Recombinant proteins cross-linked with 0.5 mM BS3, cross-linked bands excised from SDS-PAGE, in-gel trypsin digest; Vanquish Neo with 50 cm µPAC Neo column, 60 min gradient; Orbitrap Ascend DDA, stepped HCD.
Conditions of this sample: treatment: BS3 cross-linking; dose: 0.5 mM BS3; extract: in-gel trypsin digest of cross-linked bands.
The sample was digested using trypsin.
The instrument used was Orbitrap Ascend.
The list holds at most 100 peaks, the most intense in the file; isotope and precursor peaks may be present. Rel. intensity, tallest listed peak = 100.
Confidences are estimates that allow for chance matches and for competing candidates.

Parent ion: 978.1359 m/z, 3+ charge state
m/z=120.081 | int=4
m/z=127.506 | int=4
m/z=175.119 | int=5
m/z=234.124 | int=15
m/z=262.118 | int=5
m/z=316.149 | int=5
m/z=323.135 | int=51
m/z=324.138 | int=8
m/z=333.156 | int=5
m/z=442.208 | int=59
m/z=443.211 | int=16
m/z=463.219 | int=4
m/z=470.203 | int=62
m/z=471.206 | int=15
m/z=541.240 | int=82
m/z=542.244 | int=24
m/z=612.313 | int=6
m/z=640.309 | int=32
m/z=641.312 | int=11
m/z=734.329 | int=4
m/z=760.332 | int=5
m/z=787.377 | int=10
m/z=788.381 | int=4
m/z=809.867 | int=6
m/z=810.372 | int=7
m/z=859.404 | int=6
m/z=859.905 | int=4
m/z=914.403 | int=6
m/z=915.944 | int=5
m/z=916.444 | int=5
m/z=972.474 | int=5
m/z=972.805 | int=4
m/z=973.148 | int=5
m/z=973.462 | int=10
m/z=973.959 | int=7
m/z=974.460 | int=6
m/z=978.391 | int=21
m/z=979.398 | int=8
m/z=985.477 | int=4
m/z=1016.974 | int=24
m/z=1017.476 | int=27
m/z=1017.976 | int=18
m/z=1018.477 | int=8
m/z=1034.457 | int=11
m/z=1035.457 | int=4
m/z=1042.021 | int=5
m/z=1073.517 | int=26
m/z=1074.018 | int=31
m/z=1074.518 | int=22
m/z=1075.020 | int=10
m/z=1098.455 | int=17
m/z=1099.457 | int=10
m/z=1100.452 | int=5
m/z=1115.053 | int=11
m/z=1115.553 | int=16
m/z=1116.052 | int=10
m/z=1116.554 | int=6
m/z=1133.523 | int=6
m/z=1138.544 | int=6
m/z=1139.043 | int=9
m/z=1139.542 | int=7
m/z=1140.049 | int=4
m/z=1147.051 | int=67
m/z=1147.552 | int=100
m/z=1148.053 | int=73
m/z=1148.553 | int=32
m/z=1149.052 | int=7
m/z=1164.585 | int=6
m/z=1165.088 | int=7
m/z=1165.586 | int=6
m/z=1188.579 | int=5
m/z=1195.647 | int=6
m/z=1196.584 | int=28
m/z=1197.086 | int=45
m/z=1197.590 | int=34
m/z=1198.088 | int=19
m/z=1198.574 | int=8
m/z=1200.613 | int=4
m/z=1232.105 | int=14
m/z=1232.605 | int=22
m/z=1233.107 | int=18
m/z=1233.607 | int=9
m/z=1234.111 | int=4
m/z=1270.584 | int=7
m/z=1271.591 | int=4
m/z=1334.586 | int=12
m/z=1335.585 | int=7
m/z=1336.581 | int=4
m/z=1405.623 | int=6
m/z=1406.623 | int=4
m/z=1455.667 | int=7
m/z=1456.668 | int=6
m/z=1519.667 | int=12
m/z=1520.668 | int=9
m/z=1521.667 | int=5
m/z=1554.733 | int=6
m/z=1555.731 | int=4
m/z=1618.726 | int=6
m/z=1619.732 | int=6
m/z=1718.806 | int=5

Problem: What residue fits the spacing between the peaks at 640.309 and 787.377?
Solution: Spacing 147.068 -> phenylalanine (F), residue mass 147.068.

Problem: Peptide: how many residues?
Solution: It contains 26 residues.

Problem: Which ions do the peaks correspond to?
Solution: 175.119: y1, 1098.455: y9, 1334.586: y11, 1405.623: y12, 1519.667: y13, 760.332: y13^2, 1618.726: y14, 809.867: y14^2, 859.404: y15^2, 915.944: y16^2, 973.462: y17^2, 1016.974: y18^2, 1073.517: y19^2, 1147.051: y20^2, 1196.584: y21^2, 1232.105: y22^2, 323.135: b3, 470.203: b4, 541.240: b5, 640.309: b6, 787.377: b7, 1034.457: y9-CH4SO, 1133.523: y10-CH4SO, 1270.584: y11-CH4SO, 1455.667: y13-CH4SO, 1554.733: y14-CH4SO, 1115.053: y20-CH4SO^2, 1138.544: y20-NH3^2, 1164.585: y21-CH4SO^2, 1198.574: b11-NH3, 442.208: a4, 612.313: a6, 234.124: internal-NF-CO, 262.118: internal-NF, 316.149: internal-LSD, 333.156: internal-NFA, 463.219: internal-FLSD, 120.081: immonium F, 324.138: b3 iso1, 443.211: a4 iso1, 471.206: b4 iso1, 542.244: b5 iso1, 641.312: b6 iso1, 788.381: b7 iso1, 810.372: y14^2 iso1, 859.905: y15^2 iso1, 916.444: y16^2 iso1, 973.959: y17^2 iso1, 974.460: y17^2 iso2, 1017.476: y18^2 iso1, 1017.976: y18^2 iso2, 1018.477: y18^2 iso3, 1035.457: y9-CH4SO iso1, 1074.018: y19^2 iso1, 1074.518: y19^2 iso2, 1075.020: y19^2 iso3, 1099.457: y9 iso1, 1100.452: y9 iso2, 1115.553: y20-CH4SO^2 iso1, 1116.052: y20-CH4SO^2 iso2, 1116.554: y20-CH4SO^2 iso3, 1139.043: y20-NH3^2 iso1, 1139.542: y20-NH3^2 iso2, 1140.049: y20-NH3^2 iso3, 1147.552: y20^2 iso1, 1148.053: y20^2 iso2, 1148.553: y20^2 iso3, 1165.088: y21-CH4SO^2 iso1, 1165.586: y21-CH4SO^2 iso2, 1197.086: y21^2 iso1, 1197.590: y21^2 iso2, 1198.088: y21^2 iso3, 1232.605: y22^2 iso1, 1233.107: y22^2 iso2, 1233.607: y22^2 iso3, 1271.591: y11-CH4SO iso1, 1335.585: y11 iso1, 1336.581: y11 iso2, 1406.623: y12 iso1, 1456.668: y13-CH4SO iso1, 1520.668: y13 iso1, 1521.667: y13 iso2, 1555.731: y14-CH4SO iso1, 1619.732: y14 iso1

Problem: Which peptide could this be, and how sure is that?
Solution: [-17.0265]-QPNFAVFLSDIVVNAHVSGEC[+57.0215]ETM[+15.9949]LR - 99%